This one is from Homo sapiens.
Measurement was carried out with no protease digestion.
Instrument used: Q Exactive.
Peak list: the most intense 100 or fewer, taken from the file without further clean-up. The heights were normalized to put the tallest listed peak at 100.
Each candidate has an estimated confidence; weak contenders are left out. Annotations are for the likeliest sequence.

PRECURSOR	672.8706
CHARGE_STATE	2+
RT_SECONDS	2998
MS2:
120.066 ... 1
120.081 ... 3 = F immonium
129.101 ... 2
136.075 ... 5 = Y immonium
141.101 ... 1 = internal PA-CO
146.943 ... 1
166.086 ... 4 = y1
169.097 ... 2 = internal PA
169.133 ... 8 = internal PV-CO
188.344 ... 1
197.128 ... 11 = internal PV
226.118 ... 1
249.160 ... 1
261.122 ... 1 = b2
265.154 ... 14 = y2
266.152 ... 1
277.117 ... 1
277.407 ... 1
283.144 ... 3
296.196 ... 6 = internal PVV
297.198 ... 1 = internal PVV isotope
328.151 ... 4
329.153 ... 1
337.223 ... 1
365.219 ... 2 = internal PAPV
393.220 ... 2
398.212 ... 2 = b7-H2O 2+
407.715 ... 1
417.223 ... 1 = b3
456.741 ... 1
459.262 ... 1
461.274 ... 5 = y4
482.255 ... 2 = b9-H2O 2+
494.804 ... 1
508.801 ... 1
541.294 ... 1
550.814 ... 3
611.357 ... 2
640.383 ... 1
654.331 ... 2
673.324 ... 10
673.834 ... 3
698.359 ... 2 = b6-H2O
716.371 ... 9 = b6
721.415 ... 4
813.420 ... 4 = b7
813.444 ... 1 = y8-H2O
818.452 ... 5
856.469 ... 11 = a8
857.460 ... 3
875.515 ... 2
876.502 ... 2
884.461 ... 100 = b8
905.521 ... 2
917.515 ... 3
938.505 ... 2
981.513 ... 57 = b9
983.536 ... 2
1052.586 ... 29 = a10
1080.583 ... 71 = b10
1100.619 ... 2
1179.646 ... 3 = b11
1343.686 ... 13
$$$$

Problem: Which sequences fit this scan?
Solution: YPRPTTPAPVVF
Reliability: near certain